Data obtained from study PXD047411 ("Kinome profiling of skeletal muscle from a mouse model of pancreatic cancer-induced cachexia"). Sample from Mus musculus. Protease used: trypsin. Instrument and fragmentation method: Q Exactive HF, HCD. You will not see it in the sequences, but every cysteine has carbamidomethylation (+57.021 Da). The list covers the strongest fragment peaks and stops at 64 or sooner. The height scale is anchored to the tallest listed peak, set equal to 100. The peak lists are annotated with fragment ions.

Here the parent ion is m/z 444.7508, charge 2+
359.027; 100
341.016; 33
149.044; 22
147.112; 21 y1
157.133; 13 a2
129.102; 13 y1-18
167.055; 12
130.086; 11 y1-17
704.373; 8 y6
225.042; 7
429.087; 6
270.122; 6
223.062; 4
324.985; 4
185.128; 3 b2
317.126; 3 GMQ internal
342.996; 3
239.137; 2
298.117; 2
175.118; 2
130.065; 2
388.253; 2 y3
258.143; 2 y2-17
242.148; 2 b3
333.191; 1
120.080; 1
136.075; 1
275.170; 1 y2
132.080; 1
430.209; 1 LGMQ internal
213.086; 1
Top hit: ALGMQLQK [99%]
Modifications: none
Molecular formula: C38H69N11O11S
Theoretical neutral mass: 887.4899 Da
Mass error: -3.2 ppm
Cleavages seen: 5 of 7
Precursor neutral mass: 887.487 Da
Peptide ends: one end was not made by the enzyme